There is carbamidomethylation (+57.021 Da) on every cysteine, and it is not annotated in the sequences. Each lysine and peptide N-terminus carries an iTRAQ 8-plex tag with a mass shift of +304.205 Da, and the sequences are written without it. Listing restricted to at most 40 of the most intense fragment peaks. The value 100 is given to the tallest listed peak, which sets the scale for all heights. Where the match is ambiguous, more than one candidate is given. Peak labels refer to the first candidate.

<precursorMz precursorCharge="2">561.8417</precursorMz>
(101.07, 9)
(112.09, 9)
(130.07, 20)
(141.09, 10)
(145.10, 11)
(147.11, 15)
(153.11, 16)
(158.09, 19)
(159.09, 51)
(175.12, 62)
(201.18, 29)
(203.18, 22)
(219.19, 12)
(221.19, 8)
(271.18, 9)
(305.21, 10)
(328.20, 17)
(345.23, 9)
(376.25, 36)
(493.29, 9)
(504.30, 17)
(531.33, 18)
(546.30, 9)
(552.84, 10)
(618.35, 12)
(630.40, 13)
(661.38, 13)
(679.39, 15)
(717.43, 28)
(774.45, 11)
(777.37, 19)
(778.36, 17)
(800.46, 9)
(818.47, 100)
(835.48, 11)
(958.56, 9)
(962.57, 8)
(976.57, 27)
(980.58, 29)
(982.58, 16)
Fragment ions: y1 +R (175.12), y3 +GL (345.23), y5 +SV (531.33), y6 +V (630.40), y7 +S (717.43), b2 +TS (493.29), b4 +VS (679.39), b6 +VG (835.48), y1-NH3 (158.09), y2-NH3 (271.18), y3-NH3 (328.20), b4-H2O (661.38), precursor-H2O++ (552.84), imm. R-NH3 (112.09)
Proposed peptides:
1) TSVSVGLR	99%
Chemical formula: C41[13C]7H87N14[15N]O15; Calculated mass: 1121.6711 Da; Error: -2.0 ppm; Intensity explained: 31%; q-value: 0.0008; Protein match: Agrin (AGRN, A0A452DTQ8); Residues: 1507-1514

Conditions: Biological source: Capra hircus. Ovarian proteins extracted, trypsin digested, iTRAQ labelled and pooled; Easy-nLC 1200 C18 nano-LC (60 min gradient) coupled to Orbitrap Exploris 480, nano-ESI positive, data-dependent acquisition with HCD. Conditions of this sample: strain: Anhui white goat; material: ovary; itraq mix: prepubertal and pubertal ovaries. Proteins were proteolysed with trypsin.